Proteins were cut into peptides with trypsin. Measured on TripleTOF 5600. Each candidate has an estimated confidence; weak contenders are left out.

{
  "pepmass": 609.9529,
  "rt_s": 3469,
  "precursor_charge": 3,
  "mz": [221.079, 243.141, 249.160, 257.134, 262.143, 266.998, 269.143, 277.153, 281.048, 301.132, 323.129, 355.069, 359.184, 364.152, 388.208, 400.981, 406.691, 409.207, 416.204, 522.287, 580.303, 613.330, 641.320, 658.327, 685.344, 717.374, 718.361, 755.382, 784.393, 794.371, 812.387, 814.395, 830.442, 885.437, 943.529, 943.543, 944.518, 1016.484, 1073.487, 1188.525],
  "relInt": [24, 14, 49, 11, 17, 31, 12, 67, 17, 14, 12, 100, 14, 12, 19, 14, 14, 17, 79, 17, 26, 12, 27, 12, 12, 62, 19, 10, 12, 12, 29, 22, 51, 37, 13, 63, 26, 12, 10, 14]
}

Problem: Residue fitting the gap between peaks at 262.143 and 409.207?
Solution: The spacing comes out at 147.064. That corresponds to phenylalanine (F), residue mass 147.068.

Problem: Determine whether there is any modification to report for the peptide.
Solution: None.

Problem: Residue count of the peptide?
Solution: The peptide is 16 residues long.

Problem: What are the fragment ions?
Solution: 257.134 b5++ | 262.143 y2 | 364.152 int(AEY) | 388.208 a4 | 406.691 b8++ | 409.207 y3 | 416.204 b4 | 522.287 y4 | 641.320 b6 | 685.344 y5 | 794.371 b8-H2O | 812.387 b8 | 814.395 y6 | 885.437 y7 | 1016.484 y8 | 1073.487 y9

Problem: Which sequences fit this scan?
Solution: RMGAPQNGMAEYLFDK
Chance of being right: 99%
Also possible: none close